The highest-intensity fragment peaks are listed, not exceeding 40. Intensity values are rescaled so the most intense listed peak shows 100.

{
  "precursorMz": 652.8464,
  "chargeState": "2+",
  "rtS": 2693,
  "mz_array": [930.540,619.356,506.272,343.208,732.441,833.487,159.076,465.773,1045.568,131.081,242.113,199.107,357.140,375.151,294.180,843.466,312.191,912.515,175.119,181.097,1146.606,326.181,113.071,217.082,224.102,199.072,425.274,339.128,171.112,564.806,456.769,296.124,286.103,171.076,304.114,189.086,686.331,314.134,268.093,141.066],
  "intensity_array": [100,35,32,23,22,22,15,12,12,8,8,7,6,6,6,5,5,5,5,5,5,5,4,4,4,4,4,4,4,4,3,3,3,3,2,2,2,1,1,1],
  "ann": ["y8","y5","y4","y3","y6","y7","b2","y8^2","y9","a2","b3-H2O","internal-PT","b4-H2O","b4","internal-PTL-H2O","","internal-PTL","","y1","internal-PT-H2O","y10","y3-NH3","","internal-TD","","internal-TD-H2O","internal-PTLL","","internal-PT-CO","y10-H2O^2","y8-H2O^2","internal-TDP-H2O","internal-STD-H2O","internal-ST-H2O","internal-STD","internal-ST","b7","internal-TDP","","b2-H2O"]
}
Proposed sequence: ASTDPTLLYPAR (99%)
Modifications: none | Chemical formula: C58H93N15O19 | Bonds covered: 9 of 11 | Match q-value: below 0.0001 | Protein: Uncharacterized protein (SMACR_01511, A0A8S8ZJU7) | Residues: 49-60 | Taxon: Sordaria macrospora | Cleavage: one end was not made by the enzyme | Order taken from the database: A1-S2, P10-A11

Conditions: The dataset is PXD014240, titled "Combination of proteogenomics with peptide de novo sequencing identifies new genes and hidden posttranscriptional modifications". The origin of the sample is Sordaria macrospora. Peptides were generated by digestion with trypsin.